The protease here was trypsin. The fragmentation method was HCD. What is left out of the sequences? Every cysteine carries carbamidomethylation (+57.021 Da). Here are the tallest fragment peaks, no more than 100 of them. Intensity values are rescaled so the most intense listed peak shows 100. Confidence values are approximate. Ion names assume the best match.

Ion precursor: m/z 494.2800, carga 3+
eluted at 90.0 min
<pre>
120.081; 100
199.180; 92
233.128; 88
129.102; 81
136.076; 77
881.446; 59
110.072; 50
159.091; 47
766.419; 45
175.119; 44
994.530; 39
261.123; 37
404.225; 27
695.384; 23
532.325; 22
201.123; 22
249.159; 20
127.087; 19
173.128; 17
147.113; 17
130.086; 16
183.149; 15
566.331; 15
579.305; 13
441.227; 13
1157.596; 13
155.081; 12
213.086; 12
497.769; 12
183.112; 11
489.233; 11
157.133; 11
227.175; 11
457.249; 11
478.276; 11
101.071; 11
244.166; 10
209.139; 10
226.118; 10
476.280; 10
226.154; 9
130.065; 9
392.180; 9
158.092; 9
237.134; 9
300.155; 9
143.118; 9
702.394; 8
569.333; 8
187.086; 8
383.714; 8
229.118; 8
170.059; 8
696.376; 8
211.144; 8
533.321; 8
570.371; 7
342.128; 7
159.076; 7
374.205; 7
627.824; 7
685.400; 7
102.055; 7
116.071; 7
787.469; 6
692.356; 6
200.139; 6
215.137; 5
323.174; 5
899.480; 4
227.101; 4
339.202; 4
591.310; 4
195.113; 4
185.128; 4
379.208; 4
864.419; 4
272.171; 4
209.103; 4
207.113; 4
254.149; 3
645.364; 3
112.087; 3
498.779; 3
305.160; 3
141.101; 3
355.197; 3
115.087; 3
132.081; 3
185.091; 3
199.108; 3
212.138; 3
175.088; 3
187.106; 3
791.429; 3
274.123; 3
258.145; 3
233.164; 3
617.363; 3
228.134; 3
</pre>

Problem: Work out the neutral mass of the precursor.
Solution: Evaluating 3 × (m/z − 1.00728) gives 1479.818 Da.

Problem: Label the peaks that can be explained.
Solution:
ion	m/z
y1	175.12
y3	404.23
y4	532.33
y5	695.38
y6	766.42
y6 2+	383.71
y7	881.45
y7 2+	441.23
y8	994.53
y8 2+	497.77
y9	1157.60
y9 2+	579.31
y10 2+	627.82
b2	227.18
y1-NH3	158.09
y7-NH3	864.42
a2	199.18
int. LDA	300.16
int. IPY	374.21
int. YLD	392.18
int. PYLD	489.23
imm. Q	101.07
imm. R-NH3	112.09
imm. Y	136.08

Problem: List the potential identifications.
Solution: IIPYLDAYKTQR
Confidence: good
Lower-ranked matches: none close

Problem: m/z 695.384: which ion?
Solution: The peak at m/z 695.384 comes from y5, that is, the last 5 residues (YKTQR), charge 1+.

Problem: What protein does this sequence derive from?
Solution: Rho GTPase-activating protein 5 (ARHGAP5, Q13017), residues 255 to 266.

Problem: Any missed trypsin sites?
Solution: 1 (after K9).